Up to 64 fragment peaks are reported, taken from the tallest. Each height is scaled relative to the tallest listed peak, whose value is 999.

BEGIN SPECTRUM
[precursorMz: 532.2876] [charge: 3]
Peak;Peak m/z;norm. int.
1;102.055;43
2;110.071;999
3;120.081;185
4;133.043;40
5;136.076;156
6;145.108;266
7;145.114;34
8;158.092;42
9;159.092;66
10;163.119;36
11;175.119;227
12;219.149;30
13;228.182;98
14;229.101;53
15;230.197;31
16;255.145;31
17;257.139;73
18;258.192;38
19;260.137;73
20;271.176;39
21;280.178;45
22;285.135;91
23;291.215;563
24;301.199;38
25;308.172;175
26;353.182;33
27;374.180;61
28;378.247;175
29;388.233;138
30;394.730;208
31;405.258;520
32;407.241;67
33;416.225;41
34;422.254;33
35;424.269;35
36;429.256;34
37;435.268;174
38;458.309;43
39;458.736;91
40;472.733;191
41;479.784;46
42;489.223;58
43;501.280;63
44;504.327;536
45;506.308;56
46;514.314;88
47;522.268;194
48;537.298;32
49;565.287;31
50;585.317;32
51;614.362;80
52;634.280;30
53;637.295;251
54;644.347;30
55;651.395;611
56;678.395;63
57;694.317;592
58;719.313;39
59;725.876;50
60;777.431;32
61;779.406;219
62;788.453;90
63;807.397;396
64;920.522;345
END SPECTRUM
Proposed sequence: [iTRAQ4plex]-YVDDGLHFVNK[iTRAQ4plex]
Confidence: 99%
Monoisotopic mass: 1593.8395 Da
Error: +0.9 ppm
Share of listed intensity explained: 72%
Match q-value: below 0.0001
Precursor neutral mass: 1593.841 Da
Ions assigned: immonium H = 110.071 | immonium F = 120.081 | immonium Y = 136.076 | tag ion = 145.108 | int. HF-CO = 257.139 | a1+ = 280.178 | int. HF = 285.135 | y1+ = 291.215 | b1+ = 308.172 | y2-NH3+ = 388.233 | y5++ = 394.730 | y2+ = 405.258 | b2+ = 407.241 | b7++ = 472.733 | y7++ = 479.784 | y3+ = 504.327 | b3+ = 522.268 | y8++ = 537.298 | b4+ = 637.295 | y10++ = 644.347 | y4+ = 651.395 | b5+ = 694.317 | a6+ = 779.406 | y5+ = 788.453 | b6+ = 807.397

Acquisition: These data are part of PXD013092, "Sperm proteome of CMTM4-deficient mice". Origin (species): Mus musculus. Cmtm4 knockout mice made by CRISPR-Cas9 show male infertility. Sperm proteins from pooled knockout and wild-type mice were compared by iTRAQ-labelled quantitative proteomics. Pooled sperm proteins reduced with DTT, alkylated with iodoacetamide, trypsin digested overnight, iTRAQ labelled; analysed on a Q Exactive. Conditions of this sample: material: sperm; itraq mix: Cmtm4 knockout and wild type. Enzyme used for proteolysis: trypsin. Acquisition instrument: Q Exactive.